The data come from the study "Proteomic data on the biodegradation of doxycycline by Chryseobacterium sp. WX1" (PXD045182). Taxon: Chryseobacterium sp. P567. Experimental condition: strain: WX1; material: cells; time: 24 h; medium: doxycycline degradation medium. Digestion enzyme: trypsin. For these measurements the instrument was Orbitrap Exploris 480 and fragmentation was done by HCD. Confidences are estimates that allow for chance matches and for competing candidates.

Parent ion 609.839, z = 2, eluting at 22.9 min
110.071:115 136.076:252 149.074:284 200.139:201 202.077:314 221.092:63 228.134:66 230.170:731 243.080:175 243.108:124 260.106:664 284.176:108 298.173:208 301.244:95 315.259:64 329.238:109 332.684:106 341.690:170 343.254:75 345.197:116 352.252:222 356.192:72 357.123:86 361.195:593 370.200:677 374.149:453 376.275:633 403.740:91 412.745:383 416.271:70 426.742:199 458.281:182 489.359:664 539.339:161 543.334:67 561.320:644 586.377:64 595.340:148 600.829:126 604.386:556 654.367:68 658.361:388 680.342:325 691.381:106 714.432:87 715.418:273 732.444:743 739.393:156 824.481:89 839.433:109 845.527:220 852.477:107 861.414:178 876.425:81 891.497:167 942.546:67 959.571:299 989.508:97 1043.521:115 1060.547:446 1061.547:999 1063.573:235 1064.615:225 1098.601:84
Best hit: MQNIQDLK[+229.1629] 99%
Formula: C49[13C]4H92N13[15N]O16S | Calculated monoisotopic mass: 1217.6641 Da | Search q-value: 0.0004 | Precursor neutral mass: 1217.663 Da
Peak identities:
110.071 115 ?
136.076 252 ?
149.074 284 ?
200.139 201 ?
202.077 314 ?
221.092 63 ?
228.134 66 ?
230.170 731 intact tag
243.080 175 b2-NH3
243.108 124 ?
260.106 664 b2
284.176 108 ?
298.173 208 ?
301.244 95 ?
315.259 64 ?
329.238 109 ?
332.684 106 ?
341.690 170 ?
343.254 75 ?
345.197 116 ?
352.252 222 ?
356.192 72 internal QNI
357.123 86 b3-NH3
361.195 593 ?
370.200 677 ?
374.149 453 b3
376.275 633 y1
403.740 91 ?
412.745 383 ?
416.271 70 ?
426.742 199 ?
458.281 182 ?
489.359 664 y2
539.339 161 ?
543.334 67 ?
561.320 644 ?
586.377 64 y3-H2O
595.340 148 ?
600.829 126 prec-H2O^2
604.386 556 y3
654.367 68 ?
658.361 388 ?
680.342 325 ?
691.381 106 ?
714.432 87 y4-H2O
715.418 273 y4-NH3
732.444 743 y4
739.393 156 ?
824.481 89 ?
839.433 109 ?
845.527 220 y5
852.477 107 ?
861.414 178 ?
876.425 81 ?
891.497 167 ?
942.546 67 y6-NH3
959.571 299 y6
989.508 97 ?
1043.521 115 ?
1060.547 446 ?
1061.547 999 ?
1063.573 235 ?
1064.615 225 ?
1098.601 84 ?